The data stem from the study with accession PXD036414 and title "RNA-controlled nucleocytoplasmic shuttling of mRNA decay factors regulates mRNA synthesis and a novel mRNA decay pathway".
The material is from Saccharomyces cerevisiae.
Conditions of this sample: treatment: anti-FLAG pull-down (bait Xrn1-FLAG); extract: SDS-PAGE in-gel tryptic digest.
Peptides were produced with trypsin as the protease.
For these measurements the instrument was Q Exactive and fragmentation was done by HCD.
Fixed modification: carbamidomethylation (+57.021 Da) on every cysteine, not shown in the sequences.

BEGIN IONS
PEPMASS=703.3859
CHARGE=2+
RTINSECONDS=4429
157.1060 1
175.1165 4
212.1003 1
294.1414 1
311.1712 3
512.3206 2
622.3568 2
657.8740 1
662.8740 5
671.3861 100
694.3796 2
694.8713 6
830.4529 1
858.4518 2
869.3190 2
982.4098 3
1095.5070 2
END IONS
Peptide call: RLIEAM[Oxidation]QPYLR (prob. 0.90)
Modifications: oxidation on M6; Elemental formula: C62H104N18O17S; Share of listed intensity explained: 84%; Cleavages seen: 3 of 10; From protein: 5'-3' exoribonuclease 1 (XRN1, P22147); Species: Saccharomyces cerevisiae
Peaks accounted for: y1 at 175.1165; b4 at 512.3206; parent-CH4SO++ at 671.3861; parent-H2O++ at 694.3796; parent-NH3++ at 694.8713; a7 at 830.4529; b7 at 858.4518